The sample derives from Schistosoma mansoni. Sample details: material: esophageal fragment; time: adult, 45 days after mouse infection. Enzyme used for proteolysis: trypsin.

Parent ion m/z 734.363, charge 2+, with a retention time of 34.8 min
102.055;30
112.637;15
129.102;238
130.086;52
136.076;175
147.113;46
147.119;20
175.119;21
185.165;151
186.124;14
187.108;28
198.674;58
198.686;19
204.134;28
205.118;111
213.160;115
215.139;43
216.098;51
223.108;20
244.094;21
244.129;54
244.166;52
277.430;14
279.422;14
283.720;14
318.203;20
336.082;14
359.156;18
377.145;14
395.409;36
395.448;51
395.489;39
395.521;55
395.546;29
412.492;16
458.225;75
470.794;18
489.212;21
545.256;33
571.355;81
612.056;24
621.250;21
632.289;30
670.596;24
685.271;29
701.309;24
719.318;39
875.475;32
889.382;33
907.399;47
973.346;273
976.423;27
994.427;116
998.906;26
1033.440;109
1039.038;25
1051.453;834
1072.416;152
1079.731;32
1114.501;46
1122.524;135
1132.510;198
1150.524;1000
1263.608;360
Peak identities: internal-VL-CO (185.165), y2-H2O (187.108), y2 (205.118), internal-VL (213.160), b2 (244.129), y3 (318.203), b3 (359.156), b4 (458.225), b10-NH3++ (489.212), b5 (545.256), b6 (632.289), b7-H2O (701.309), b7 (719.318), b9-H2O (889.382), b9 (907.399), b10-H2O (976.423), b10 (994.427), b11-H2O (1033.440), b11 (1051.453), a12 (1122.524), b12-H2O (1132.510), b12 (1150.524), b13 (1263.608)
Plausible peptides:
#1 KDDVSSSSTSGVLVS (almost certain)
Elemental formula: C59H102N16O27 | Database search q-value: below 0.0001 | Measured neutral mass: 1466.711 Da | Order not shown by the fragments: K1-D2, S8-T9, V14-S15